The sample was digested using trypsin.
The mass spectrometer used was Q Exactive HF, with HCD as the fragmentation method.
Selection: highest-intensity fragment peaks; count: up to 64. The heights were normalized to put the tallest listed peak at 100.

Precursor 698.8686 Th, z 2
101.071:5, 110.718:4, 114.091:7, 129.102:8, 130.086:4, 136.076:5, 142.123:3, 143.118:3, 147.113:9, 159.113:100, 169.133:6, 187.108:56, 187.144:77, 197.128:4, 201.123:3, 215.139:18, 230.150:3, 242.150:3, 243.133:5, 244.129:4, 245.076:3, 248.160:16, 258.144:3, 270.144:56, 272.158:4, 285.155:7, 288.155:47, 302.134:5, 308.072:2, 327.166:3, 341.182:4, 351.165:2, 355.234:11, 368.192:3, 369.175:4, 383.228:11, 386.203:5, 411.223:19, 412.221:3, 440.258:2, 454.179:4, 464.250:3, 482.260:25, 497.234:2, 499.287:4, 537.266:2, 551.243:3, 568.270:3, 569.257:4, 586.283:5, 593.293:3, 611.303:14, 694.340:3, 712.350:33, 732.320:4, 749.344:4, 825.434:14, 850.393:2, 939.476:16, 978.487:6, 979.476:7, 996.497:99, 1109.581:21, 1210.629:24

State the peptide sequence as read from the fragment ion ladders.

Precursor neutral mass is 1395.723 Da (m/z 698.8686, charge state 2+).

y ions in order from the C-terminus, measured from water plus a proton (19.018):
y1 147.113: +128.095 = K
y2 248.160: +101.047 = T
y3 411.223: +163.063 = Y
y4 482.260: +71.037 = A
y5 611.303: +129.043 = E
y6 712.350: +101.047 = T
y7 825.434: +113.084 = L/I
y8 939.476: +114.042 = N
y9 996.497: +57.021 = G
y10 1109.581: +113.084 = L/I
y11 1210.629: +101.048 = T
Last y -> MH+ (whole peptide): 186.10 = a gap that could be S + V

b ions: N-terminus first, starting mass one proton (1.007):
b2 187.108: +186.101 = a gap that could be S + V
b3 288.155: +101.047 = T

Combined: (186.101 Da)TLGNLTEAYTK. These steps give only the mass of each gap. Any L could be I.

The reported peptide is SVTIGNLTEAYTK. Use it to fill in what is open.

186.101 Da is SV, whose residues add up to 186.100.
Total: 1395.725 Da calculated, 1395.723 Da from the precursor.

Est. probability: 99%
Fragment annotation:
mz,ion
147.113,y1
248.160,y2
411.223,y3
482.260,y4
611.303,y5
712.350,y6
825.434,y7
939.476,y8
996.497,y9
1109.581,y10
1210.629,y11
187.108,b2
288.155,b3
129.102,y1-H2O
130.086,y1-NH3
230.150,y2-H2O
464.250,y4-H2O
593.293,y5-H2O
694.340,y6-H2O
978.487,y9-H2O
979.476,y9-NH3
270.144,b3-H2O
383.228,b4-H2O
159.113,a2
187.144,int TI-CO
197.128,int TI-H2O
201.123,int VT
215.139,int TI
272.158,int TIG
285.155,int IGN
302.134,int TEA
386.203,int TIGN
136.076,immonium Y